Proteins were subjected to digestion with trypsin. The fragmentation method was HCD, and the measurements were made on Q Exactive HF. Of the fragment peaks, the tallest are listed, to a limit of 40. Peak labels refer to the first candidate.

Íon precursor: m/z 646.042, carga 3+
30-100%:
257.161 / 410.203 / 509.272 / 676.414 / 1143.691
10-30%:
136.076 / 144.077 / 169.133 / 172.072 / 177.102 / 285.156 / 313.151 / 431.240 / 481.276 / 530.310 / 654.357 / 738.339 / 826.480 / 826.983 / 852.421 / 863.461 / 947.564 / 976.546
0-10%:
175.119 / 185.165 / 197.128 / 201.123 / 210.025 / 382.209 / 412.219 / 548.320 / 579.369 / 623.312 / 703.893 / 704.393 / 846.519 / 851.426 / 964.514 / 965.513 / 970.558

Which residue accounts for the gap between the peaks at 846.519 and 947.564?
A gap of 101.045 fits threonine (T), residue mass 101.048.

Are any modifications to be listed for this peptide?
Yes, record carbamidomethylation on the N-terminus.

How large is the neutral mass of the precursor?
Neutral mass = 3 × (m/z − 1.00728) = 1935.104 Da.

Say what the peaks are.
676.414 (y6), 846.519 (y8 +GI), 947.564 (y9 +T), 1143.691 (y11 +PV), 826.480 (y17++), 172.072 (b1 +[Carbamidomethyl]-N), 285.156 (b2 +L), 382.209 (b3 +P), 623.312 (b6 +PSG), 144.077 (a1), 257.161 (a2), 169.133 (internal-VP-CO), 197.128 (internal-VP), 201.123 (internal-VT), 313.151 (internal-PSGA), 410.203 (internal-PPSGA), 412.219 (internal-PSGAV), 431.240 (internal-PPHV), 509.272 (internal-PPSGAV), 530.310 (internal-PPHVV), 826.983 (y17++ 13C)

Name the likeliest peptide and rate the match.
[Carbamidomethyl]-NLPPSGAVPVTGIPPHVVK (prob. 0.90)

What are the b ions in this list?
b1, b2, b3 and b6.

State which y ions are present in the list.
y6, y8, y9, y11 and y17.